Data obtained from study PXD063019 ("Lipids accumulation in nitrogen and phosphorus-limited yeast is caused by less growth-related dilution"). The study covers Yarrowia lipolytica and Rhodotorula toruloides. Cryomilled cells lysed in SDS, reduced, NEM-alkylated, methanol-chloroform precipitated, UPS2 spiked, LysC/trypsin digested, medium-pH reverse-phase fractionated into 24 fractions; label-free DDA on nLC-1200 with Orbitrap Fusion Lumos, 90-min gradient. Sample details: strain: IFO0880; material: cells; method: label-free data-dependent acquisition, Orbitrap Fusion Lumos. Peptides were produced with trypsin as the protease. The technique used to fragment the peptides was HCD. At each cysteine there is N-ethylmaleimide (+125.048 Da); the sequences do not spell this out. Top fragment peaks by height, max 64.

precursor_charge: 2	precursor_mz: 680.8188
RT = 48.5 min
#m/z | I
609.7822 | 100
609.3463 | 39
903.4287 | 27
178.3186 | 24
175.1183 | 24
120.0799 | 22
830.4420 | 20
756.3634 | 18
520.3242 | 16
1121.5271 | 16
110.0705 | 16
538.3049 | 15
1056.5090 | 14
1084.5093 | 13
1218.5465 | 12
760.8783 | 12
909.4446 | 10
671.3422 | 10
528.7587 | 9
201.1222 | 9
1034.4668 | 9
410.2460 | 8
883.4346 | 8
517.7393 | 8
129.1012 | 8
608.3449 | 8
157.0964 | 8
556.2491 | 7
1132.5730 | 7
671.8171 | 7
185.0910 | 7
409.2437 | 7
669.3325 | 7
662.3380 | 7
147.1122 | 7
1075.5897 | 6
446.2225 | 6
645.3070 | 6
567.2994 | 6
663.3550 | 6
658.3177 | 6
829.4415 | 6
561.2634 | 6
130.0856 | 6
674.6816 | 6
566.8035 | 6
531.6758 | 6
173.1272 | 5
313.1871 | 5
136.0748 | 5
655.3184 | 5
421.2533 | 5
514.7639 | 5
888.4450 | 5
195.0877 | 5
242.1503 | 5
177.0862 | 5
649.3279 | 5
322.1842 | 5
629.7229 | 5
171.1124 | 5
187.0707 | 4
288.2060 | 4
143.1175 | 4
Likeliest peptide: AAPSMFSLEHDR (99%)
PTMs: none; Theoretical neutral mass: 1359.6241 Da; Precursor error: -0.8 ppm; Matched intensity: 39%; Bond coverage: 9 of 11; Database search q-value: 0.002; Measured neutral mass: 1359.623 Da
What each peak is: {"110.0705": "Imm-H", "120.0799": "Imm-F", "175.1183": "y1+", "517.7393": "y8++", "556.2491": "y4+", "561.2634": "y9++", "609.7822": "y10++", "645.3070": "y11++", "669.3325": "y5+", "671.8171": "p-H2O++", "756.3634": "y6+", "903.4287": "y7+", "1034.4668": "y8+", "1218.5465": "y10+"}